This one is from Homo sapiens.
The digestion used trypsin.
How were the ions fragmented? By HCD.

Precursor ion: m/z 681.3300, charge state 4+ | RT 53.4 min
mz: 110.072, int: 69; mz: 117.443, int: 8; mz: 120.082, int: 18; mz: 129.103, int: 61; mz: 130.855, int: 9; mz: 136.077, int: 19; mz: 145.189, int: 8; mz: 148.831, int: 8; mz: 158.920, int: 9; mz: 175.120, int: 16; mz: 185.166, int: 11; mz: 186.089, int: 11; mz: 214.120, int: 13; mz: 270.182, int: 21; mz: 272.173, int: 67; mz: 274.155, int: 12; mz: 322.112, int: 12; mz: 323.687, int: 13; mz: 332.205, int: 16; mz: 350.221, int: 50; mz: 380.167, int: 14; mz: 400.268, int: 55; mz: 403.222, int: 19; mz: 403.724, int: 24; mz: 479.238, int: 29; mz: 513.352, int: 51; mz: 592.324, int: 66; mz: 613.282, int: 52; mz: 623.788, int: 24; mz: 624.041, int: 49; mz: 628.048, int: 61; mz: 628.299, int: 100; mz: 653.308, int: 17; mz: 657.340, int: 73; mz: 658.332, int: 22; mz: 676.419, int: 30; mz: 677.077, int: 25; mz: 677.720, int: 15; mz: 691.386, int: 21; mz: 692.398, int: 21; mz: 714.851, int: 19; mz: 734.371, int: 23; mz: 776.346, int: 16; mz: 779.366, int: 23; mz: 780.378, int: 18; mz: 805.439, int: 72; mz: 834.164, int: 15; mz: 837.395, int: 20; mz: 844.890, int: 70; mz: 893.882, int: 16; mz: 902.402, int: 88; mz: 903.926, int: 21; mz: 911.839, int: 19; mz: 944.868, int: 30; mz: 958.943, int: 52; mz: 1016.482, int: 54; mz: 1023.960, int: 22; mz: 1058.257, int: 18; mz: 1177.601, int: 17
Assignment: LVHGGQVNLDMEDHQDQEYIKPR as its M+1 isotope (more likely than not); else LVHGGQVN[Deamidated]LDMEDHQDQEYIKPR (less likely)
Protein: UBX domain-containing protein 2B (UBXN2B, Q14CS0)
Position in protein: 187-209
Taxon: Homo sapiens
Assignments, taking the likeliest candidate: [(110.07, "imm(H)"), (136.08, "imm(Y)"), (175.12, "y1"), (185.17, "a2"), (186.09, "int GQ"), (214.12, "int VN"), (272.17, "y2"), (332.21, "b3-H2O"), (350.22, "b3"), (380.17, "int HGGQ"), (400.27, "y3"), (403.22, "b8²⁺"), (403.72, "b8²⁺ isotope"), (513.35, "y4"), (592.32, "b6"), (628.05, "y21⁴⁺"), (628.30, "y21⁴⁺ isotope"), (657.34, "y10²⁺"), (676.42, "y5"), (691.39, "b7"), (714.85, "y11²⁺"), (779.37, "y12²⁺"), (805.44, "b8"), (837.40, "b15²⁺"), (844.89, "y13²⁺"), (893.88, "y14-NH3²⁺"), (902.40, "y14²⁺"), (958.94, "b17²⁺")]